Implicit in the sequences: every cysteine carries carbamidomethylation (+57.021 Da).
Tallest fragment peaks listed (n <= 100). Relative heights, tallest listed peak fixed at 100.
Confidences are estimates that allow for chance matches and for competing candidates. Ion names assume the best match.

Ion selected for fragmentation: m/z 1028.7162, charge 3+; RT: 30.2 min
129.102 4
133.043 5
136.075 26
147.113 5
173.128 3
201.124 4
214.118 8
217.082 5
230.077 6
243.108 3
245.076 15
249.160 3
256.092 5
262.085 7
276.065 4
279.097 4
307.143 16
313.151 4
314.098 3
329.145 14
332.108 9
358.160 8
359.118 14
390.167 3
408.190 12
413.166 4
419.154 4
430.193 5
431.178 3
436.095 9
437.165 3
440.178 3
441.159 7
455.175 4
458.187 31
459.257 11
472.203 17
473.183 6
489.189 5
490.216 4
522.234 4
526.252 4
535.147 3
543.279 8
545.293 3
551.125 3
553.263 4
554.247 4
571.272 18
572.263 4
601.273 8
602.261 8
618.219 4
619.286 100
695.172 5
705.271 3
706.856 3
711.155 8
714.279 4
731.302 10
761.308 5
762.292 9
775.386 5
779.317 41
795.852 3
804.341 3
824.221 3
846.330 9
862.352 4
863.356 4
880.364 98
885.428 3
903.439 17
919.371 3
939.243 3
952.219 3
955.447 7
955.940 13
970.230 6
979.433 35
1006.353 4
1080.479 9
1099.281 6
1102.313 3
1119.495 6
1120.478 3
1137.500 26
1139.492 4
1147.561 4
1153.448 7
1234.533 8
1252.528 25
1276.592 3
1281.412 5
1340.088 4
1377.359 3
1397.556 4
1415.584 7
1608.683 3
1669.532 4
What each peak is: 147.113 is y1 +K | 307.143 is y2 +C | 408.190 is y3 +T | 522.234 is y4 +N | 619.286 is y5 +P | 779.317 is y6 +C | 880.364 is y7 +T | 979.433 is y8 +V | 490.216 is y8²⁺ | 1080.479 is y9 +T | 1137.500 is y10 +G | 1252.528 is y11 +D | 1415.584 is y12 +Y | 214.118 is b2 +VN | 329.145 is b3 +D | 458.187 is b4 +E | 571.272 is b5 +L | 731.302 is b6 +C | 846.330 is b7 +D | 1006.353 is b8 +C | 1281.412 is b10 +CD | 1669.532 is b14 | 129.102 is y1-H2O | 601.273 is y5-H2O | 602.261 is y5-NH3 | 761.308 is y6-H2O | 762.292 is y6-NH3 | 862.352 is y7-H2O | 1119.495 is y10-H2O | 1120.478 is y10-NH3 | 440.178 is b4-H2O | 441.159 is b4-NH3 | 553.263 is b5-H2O | 554.247 is b5-NH3 | 714.279 is b6-NH3 | 430.193 is a4 | 543.279 is a5 | 173.128 is int. TV-CO | 201.124 is int. TV | 217.082 is int. DE-CO | 230.077 is int. ND | 245.076 is int. DE | 262.085 is int. TC | 276.065 is int. CD | 279.097 is int. YD | 313.151 is int. PNT | 314.098 is int. SDE-H2O | 332.108 is int. SDE | 358.160 is int. DEL | 359.118 is int. NDE | 436.095 is int. CDC | 437.165 is int. YDGT | 472.203 is int. NDEL | 473.183 is int. TCPN | 551.125 is int. DCCD | 133.043 is imm. C(cam) | 136.075 is imm. Y | 863.356 is y7-H2O isotope
Putative peptide: VNDELCDCCDGSDEYDGTVTCPNTCK
Estimated probability: 0.50
Alternative assignments: VNDEICDCCDGSDEYDGTVTCPNTCK 0.50
Leucine and isoleucine cannot be told apart here.
Measured neutral mass: 3083.127 Da

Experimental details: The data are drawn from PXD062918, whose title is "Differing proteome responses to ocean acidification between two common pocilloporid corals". Sample origin: Stylophora pistillata. Conditions of this sample: material: whole body tissue; treatment: seawater pCO2 ~940 ppm; time: 62 days; medium: seawater at 28 C; method: Q Exactive HF, label-free. Digest: trypsin. Fragmentation type: HCD.